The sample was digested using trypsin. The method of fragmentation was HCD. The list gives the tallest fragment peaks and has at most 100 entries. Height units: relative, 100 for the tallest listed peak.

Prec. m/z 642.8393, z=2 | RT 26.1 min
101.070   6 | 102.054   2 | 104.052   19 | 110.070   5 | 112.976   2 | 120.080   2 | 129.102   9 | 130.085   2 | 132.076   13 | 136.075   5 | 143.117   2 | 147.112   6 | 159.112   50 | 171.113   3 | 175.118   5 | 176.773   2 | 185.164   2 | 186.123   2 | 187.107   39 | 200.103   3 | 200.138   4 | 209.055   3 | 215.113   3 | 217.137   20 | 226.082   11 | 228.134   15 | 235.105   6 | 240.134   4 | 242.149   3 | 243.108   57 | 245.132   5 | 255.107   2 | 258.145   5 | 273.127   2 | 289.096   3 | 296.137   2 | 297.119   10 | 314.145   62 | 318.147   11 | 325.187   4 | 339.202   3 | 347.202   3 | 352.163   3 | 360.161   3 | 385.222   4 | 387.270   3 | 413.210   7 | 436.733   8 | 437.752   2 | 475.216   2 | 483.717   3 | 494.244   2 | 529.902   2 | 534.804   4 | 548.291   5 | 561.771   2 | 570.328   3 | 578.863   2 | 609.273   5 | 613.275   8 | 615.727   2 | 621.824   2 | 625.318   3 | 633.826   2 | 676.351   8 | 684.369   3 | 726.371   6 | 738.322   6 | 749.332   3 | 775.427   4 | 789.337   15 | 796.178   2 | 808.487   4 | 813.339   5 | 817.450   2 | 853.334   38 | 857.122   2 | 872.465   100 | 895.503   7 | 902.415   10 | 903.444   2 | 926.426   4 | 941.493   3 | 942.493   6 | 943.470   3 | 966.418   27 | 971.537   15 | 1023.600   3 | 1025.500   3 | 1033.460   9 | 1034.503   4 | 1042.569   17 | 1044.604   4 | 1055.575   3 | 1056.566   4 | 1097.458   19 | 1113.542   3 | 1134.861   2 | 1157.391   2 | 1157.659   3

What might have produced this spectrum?
NQAVPVQC[Carbamidomethyl]QLK [0.99]

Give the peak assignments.
147.112: y1, 548.291: y4, 676.351: y5, 775.427: y6, 872.465: y7, 436.733: y7^2, 971.537: y8, 1042.569: y9, 243.108: b2, 314.145: b3, 413.210: b4, 1025.500: b9, 129.102: y1-H2O, 130.085: y1-NH3, 226.082: b2-NH3, 296.137: b3-H2O, 297.119: b3-NH3, 215.113: a2, 385.222: a4, 633.826: p-H2O^2, 325.187: int. PVQ, 613.275: int. PVQC[Carbamidomethyl]Q, 101.070: immonium Q

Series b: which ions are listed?
b2, b3, b4 and b9.

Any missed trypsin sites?
None.